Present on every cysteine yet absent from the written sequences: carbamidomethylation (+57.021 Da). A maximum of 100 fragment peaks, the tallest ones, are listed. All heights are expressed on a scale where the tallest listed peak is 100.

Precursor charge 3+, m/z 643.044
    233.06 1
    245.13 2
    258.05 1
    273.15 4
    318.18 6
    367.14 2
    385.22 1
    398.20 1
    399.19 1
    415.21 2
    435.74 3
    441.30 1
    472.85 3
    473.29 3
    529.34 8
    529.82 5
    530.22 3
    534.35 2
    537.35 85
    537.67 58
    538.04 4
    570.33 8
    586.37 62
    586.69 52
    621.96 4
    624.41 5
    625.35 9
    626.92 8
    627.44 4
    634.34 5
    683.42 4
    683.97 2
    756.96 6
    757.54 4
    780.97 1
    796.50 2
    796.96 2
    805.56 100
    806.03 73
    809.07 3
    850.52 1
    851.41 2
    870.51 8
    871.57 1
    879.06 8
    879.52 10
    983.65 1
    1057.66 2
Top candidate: GLFPFILRLPDSPLVSR
Estimated confidence: 99%
Molecular formula: C92H147N23O22
Theoretical neutral mass: 1926.1091 Da
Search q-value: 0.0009
Measured neutral mass: 1926.110 Da
Residues the ladder does not order: G1-L2, P10-R17
Identified fragments:
- y14^2, 805.56
- y14^3, 537.35
- y15^3, 586.37
- b9^2, 529.34
- y10^2, 570.33
- y8, 870.51
- y15^2, 879.06
- b3, 318.18
- y13^2, 756.96
- y12^2, 683.42
- y8^2, 435.74
- b8^2, 472.85
- a5, 534.35
- b9, 1057.66
- y8 13C, 871.57

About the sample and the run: The analysed material came from Acidithiobacillus caldus. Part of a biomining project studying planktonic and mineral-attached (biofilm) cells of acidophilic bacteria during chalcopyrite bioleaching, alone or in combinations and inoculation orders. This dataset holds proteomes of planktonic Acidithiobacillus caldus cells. The digestion used trypsin. Spectrometer: LTQ Orbitrap Elite. Expect fragment mass errors of up to 0.5 m/z.